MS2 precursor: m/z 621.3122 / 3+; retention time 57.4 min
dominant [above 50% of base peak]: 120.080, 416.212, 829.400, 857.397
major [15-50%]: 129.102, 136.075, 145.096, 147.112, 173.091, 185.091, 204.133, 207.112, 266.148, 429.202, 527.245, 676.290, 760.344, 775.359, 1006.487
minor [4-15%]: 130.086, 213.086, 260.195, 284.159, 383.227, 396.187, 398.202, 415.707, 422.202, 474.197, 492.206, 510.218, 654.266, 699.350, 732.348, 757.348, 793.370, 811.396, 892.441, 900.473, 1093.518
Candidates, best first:
1. TAYSSPSVVLPSQT[Formyl]PDGK 65%
2. TAYSSPSVVLPS[Formyl]QTPDGK 25%
From protein: Dolichyl-diphosphooligosaccharide--protein glycosyltransferase subunit STT3 (STT3, P39007)
Location: 472-489
Fragment annotation (top candidate): 129.102 -> y1-H2O; 130.086 -> y1-NH3; 136.075 -> immonium Y; 145.096 -> a2; 147.112 -> y1; 173.091 -> b2; 185.091 -> internal SP; 204.133 -> y2; 213.086 -> internal PD; 266.148 -> internal PSV-H2O; 284.159 -> internal PSV; 383.227 -> internal PSVV; 398.202 -> y4-H2O; 416.212 -> y4; 429.202 -> y8^2+; 492.206 -> b5-H2O; 510.218 -> b5; 527.245 -> y5-H2O; 654.266 -> internal PSQT[Formyl]PD; 676.290 -> b7-H2O; 760.344 -> y7; 775.359 -> b8-H2O; 793.370 -> b8; 857.397 -> y8; 892.441 -> b9

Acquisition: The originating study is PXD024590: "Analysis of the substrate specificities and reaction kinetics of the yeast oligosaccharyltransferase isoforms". Derived from Saccharomyces cerevisiae. Immunopurified OST complexes (Ost4-1D4 tag) digested by FASP with trypsin; for site occupancy, peptides deglycosylated with EndoH; C18 ZipTip desalting; nanoLC C18 on Q Exactive, HCD data-dependent MS/MS (400–2000 m/z for occupancy, 800–2000 m/z for glycoprofiling). Sample conditions: strain: BY4742 derivative; material: purified oligosaccharyltransferase complex; genotype: OST3 complex only (ost6 deletion, OST3 overexpression, OST4-1D4 tag); extract: tryptic peptides, EndoH deglycosylated. Cleaved with trypsin. Tandem mass spectra were obtained on Q Exactive by means of HCD fragmentation.